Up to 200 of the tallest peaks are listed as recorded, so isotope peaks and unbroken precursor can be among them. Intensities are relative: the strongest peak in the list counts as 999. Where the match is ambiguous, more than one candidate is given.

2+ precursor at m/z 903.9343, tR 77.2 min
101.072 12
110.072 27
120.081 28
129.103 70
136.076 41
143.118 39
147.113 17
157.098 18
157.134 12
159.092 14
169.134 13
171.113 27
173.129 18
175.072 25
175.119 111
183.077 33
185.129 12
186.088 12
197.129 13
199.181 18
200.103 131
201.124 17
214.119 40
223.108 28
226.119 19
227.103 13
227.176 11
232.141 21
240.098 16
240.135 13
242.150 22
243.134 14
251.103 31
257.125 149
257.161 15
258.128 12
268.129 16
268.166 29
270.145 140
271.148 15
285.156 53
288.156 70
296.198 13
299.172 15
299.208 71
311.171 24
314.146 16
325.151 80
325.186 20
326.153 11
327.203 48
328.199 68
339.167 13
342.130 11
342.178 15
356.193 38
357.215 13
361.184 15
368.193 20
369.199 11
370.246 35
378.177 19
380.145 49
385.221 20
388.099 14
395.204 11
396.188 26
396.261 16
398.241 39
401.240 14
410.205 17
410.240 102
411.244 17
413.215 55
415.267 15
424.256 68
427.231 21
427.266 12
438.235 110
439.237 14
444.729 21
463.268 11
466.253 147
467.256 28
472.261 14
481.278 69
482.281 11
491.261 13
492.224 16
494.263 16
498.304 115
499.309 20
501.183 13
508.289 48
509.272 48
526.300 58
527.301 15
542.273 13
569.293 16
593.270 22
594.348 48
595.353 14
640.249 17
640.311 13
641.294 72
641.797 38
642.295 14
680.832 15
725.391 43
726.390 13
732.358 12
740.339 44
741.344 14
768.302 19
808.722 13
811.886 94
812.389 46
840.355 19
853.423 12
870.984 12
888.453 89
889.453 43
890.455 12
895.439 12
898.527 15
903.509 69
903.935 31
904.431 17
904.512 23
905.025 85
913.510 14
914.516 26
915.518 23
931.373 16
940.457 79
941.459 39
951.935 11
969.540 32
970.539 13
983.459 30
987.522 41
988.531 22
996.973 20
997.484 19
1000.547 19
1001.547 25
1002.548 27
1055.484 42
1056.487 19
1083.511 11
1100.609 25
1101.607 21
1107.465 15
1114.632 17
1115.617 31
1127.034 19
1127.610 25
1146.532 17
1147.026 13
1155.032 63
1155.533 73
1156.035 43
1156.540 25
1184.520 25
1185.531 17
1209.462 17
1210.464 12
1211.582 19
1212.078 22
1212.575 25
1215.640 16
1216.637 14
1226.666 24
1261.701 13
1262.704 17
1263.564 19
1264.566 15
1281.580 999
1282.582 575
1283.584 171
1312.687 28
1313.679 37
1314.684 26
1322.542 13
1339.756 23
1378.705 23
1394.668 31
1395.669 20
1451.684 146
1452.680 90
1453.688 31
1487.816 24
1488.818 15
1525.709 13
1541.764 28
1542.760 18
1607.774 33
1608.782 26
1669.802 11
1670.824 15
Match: AQGVGIPEDSIFTMADR - 99%
Modified residues: none; Formula: C77H123N21O27S; Calculated monoisotopic mass: 1805.8618 Da; Error: -4.3 ppm; Share of listed intensity explained: 52%; Cleavages seen: 14 of 16; Source protein: Protein AMBP (AMBP, P02760); Residues: 169-185; Species: Homo sapiens; Precursor neutral mass: 1805.854 Da; Residues whose order the peaks leave open: A1-Q2, A15-D16
Peak identities: imm. Q (101.072), imm. F (120.081), int. GV-CO (129.103), int. GI-CO (143.118), int. GV (157.098), int. GI (171.113), int. SI-CO (173.129), y1 (175.119), b2-NH3 (183.077), int. QG (186.088), b2 (200.103), int. SI (201.124), int. GVG (214.119), int. PE (227.103), b3-NH3 (240.098), b3 (257.125), b3 iso1 (258.128), int. GIP (268.166), int. QGV (285.156), int. GVGI (327.203), a4 (328.199), b4-NH3 (339.167), int. PED (342.130), int. QGVG (342.178), b4 (356.193), y3 (361.184), a5 (385.221), b5-H2O (395.204), b5-NH3 (396.188), b5 (413.215), y4 (492.224), a6 (498.304), a6 iso1 (499.309), b6-H2O (508.289), b6-NH3 (509.272), b6 (526.300), b6 iso1 (527.301), y5 (593.270), y11++ (641.294), y11++ iso1 (641.797), y11++ iso2 (642.295), y6 (740.339), y6 iso1 (741.344), y7 (853.423), p++ (903.935), p++ iso1 (904.431), y8 (940.457), y8 iso1 (941.459), y9 (1055.484), y9 iso1 (1056.487), y10 (1184.520), y10 iso1 (1185.531), y11-H2O (1263.564), y11-H2O iso1 (1264.566), y11 (1281.580), y11 iso1 (1282.582), y11 iso2 (1283.584), y12 (1394.668), y12 iso1 (1395.669), y13 (1451.684), y13 iso1 (1452.680), y13 iso2 (1453.688), y15 (1607.774), y15 iso1 (1608.782)

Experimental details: Taxon: Homo sapiens. Experimental condition: material: kidney tissue; method: LC-MS/MS, Q Exactive HF. Fragmentation used: HCD.